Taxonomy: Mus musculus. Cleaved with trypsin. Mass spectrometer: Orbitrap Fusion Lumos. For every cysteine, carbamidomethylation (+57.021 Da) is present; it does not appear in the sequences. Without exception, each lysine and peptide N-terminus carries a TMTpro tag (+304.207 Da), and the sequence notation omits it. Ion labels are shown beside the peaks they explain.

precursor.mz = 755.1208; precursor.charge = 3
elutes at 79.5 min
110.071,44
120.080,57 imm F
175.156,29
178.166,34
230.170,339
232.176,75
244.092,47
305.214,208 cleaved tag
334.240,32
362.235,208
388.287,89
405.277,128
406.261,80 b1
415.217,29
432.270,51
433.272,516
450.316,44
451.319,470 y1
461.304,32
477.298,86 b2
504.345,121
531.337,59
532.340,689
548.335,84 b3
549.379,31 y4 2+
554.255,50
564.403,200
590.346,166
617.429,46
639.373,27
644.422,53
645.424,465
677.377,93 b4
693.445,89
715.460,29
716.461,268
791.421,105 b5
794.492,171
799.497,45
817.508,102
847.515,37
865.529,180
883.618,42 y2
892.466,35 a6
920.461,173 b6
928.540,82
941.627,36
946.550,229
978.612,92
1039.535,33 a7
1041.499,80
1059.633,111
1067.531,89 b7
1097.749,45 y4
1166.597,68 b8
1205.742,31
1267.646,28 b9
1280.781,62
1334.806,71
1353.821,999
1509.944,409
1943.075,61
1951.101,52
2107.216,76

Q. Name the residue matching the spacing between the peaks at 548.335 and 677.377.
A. Gap 129.042: glutamate (E), residue mass 129.043.

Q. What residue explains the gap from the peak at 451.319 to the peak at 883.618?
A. Difference 432.299, in line with lysine (K) with a TMTpro tag (residue mass 432.302).

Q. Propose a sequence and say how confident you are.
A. TAAENEFVTLKK - 99%
Probable second peptide in the scan: GAVIATELK, charge 2, m/z 755.48; its peaks: 433.27 b2, 532.34 b3, 564.40 y2, 645.42 b4, 693.45 y3, 716.46 b5, 794.49 y4, 817.51 b6, 865.53 y5, 946.55 b7, 978.61 y6, 1059.63 b8